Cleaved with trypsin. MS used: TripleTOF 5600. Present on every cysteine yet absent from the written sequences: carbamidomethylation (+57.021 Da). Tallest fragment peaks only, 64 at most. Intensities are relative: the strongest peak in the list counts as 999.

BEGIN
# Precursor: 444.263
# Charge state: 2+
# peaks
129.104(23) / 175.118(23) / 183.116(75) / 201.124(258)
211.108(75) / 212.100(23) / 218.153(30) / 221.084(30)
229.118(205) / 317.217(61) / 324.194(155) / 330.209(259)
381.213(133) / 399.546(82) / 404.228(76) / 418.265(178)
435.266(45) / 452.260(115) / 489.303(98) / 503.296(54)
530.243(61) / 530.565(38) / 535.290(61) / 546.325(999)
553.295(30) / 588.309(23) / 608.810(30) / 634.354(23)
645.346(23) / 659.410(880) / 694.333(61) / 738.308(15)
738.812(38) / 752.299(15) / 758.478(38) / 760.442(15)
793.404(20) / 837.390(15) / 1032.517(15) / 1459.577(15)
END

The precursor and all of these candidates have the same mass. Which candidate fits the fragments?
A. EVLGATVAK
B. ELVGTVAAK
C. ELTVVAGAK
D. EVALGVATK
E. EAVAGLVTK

A
Compare the matched b and y ions: 9 for A, 4 for B, 2 for C, 5 for D and 1 for E.

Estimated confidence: high
What each peak is: y1-H2O = 129.10, a2 = 201.12, b2-H2O = 211.11, y2 = 218.15, b2 = 229.12, y3 = 317.22, b3-H2O = 324.19, y7++ = 330.21, b4-H2O = 381.21, y4 = 418.27, y5 = 489.30, y6 = 546.33, b6-H2O = 553.30, y7 = 659.41, y8 = 758.48